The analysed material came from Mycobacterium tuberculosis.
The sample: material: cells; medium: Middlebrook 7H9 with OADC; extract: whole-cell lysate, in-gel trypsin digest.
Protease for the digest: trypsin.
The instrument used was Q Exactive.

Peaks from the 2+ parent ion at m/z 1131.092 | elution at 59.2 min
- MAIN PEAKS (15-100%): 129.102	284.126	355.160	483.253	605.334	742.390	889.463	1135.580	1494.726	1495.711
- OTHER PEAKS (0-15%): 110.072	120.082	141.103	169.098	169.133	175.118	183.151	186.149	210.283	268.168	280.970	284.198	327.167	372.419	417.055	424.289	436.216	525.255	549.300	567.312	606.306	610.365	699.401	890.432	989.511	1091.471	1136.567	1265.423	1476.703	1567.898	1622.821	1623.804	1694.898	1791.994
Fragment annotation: 605.334 is y7; 742.390 is y8 +H; 889.463 is y9 +F; 1135.580 is y11 +FV; 1494.726 is y14 +PFD; 1622.821 is y15 +K; 284.198 is b3 +LGL; 567.312 is b6 +PAD; 129.102 is y1-H2O; 1476.703 is y14-H2O; 549.300 is b6-H2O; 1694.898 is b16-H2O; 268.168 is GLP internal; 284.126 is PAD internal; 355.160 is PADA internal; 483.253 is PADAK internal; 110.072 is H immonium; 120.082 is F immonium
Assignment: LGLPADAKPFDFVFHGGSGSLK at M+1
P(correct): 0.90
Elemental formula: C106H158N26O29
Matched intensity: 65%
Bonds covered: 8 of 21
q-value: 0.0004
Protein match: Fructose-bisphosphate aldolase (fba, P9WQA3)
Location: 238-259
Organism: Mycobacterium tuberculosis
Order not fixed by the main ion series: L1-L3, P4-D6, P9-D11, F12-V13, G16-K22